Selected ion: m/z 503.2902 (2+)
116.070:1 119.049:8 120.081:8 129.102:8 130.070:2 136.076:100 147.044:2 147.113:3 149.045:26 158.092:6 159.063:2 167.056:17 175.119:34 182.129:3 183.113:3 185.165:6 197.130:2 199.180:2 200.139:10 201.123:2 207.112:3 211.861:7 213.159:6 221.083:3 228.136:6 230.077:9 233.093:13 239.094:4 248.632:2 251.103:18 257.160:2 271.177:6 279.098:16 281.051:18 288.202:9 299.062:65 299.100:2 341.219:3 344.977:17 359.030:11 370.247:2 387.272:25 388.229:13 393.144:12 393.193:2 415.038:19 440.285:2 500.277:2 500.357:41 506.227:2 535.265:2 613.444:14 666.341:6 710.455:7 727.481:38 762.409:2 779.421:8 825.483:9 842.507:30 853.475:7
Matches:
#1 YDNLIVLR (near certain, 99%)
PTMs: none | Error: +0.4 ppm | Intensity explained: 58% | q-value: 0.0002 | Source protein: Histidinol-phosphate aminotransferase (hisC, Q18C70) | Organism: Clostridioides difficile | Measured neutral mass: 1004.566 Da | Stretches of unproven order: none
Identified fragments: [(136.076, "immonium Y"), (500.357, "y4"), (727.481, "y6"), (175.119, "y1"), (842.507, "y7"), (387.272, "y3"), (251.103, "a2"), (279.098, "b2"), (613.444, "y5"), (393.144, "b3"), (200.139, "int(NL-CO)"), (230.077, "int(DN)"), (825.483, "y7-NH3"), (288.202, "y2"), (710.455, "y6-NH3"), (271.177, "y2-NH3"), (228.136, "int(NL)"), (213.159, "int(IV)"), (158.092, "y1-NH3"), (185.165, "int(IV-CO)"), (341.219, "int(NLI)"), (370.247, "y3-NH3"), (440.285, "int(NLIV)"), (506.227, "b4")]

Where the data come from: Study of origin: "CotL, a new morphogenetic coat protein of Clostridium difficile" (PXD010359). The specimen is from Clostridioides difficile 630. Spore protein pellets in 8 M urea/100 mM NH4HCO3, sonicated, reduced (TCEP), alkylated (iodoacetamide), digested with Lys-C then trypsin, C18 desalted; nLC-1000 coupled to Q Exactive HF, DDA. Sample conditions: strain: 630; material: spores; extract: total spore proteins, urea 8 M. Digestion enzyme: trypsin. Precursors were fragmented using HCD; instrument: Q Exactive HF.